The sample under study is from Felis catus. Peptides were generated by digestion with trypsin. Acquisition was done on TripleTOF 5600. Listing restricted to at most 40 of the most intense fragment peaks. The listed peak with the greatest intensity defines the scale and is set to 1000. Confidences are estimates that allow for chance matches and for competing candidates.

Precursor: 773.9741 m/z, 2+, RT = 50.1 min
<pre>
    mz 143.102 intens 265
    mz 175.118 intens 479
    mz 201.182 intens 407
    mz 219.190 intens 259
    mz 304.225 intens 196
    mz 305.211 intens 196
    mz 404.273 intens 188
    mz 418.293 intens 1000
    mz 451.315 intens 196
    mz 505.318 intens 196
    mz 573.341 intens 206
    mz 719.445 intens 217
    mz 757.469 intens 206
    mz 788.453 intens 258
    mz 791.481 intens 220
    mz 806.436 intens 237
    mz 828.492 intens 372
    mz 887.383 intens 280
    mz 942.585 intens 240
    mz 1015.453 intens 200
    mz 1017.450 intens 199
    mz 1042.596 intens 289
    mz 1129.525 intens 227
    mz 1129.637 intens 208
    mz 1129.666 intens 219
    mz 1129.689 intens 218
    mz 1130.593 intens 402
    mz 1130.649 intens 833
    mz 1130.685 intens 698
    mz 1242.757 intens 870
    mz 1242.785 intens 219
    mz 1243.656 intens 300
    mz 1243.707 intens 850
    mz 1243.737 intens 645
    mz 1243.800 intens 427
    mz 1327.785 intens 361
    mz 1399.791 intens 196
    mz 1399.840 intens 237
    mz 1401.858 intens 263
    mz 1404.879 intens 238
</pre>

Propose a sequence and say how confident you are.
[+304.2054]-LSTIALALGVER
ID confidence: confident, 99%

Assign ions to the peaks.
418.293 = b1, 175.118 = y1, 1243.800 = b10, 828.492 = y8, 1129.666 = y11, 573.341 = y5, 757.469 = y7